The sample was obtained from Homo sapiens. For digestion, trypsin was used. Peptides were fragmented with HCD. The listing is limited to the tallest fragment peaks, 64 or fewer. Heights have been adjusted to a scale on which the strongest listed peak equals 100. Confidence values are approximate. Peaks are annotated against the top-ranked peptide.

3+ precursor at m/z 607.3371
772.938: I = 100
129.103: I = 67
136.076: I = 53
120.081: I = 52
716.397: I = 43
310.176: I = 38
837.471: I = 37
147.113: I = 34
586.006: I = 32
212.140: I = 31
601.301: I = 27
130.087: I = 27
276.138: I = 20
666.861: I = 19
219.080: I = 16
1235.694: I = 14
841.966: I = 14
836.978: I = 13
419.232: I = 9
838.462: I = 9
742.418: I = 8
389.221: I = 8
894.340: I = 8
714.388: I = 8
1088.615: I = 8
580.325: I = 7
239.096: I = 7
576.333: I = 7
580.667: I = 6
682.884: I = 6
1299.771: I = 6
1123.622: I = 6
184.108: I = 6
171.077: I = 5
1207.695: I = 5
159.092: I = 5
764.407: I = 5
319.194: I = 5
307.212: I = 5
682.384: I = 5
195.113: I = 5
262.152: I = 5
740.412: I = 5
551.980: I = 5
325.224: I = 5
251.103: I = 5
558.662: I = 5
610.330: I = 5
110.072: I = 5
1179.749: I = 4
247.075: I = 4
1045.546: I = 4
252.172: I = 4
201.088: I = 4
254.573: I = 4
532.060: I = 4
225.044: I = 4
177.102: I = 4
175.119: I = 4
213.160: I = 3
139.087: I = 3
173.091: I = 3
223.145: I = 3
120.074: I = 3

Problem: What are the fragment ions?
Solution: imm F = 120.081; y1-H2O+ = 129.103; y1-NH3+ = 130.087; imm Y = 136.076; y1+ = 147.113; imm W = 159.092; b3++ = 195.113; b2-CH4SO+ = 212.140; internal-LV = 213.160; b2+ = 276.138; y2+ = 310.176; b3-CH4SO+ = 325.224; b3+ = 389.221; prec-CH4SO+++ = 586.006; y5+ = 601.301; y10++ = 666.861; b11++ = 682.384; b11++ isotope = 682.884; y6+ = 714.388; y11++ = 716.397; y12++ = 772.938; y13++ = 836.978; b8-H2O+ = 1088.615

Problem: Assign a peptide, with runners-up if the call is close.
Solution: M(+15.99)KLVLRWYLSGFYK
ID confidence: 99%

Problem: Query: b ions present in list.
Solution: b2, b3 and b11.

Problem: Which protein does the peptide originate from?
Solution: Oxysterol-binding protein-related protein 5 (OSBPL5, Q9H0X9), residues 426 to 439.

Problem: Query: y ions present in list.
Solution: y1, y2, y5, y6, y10, y11, y12 and y13.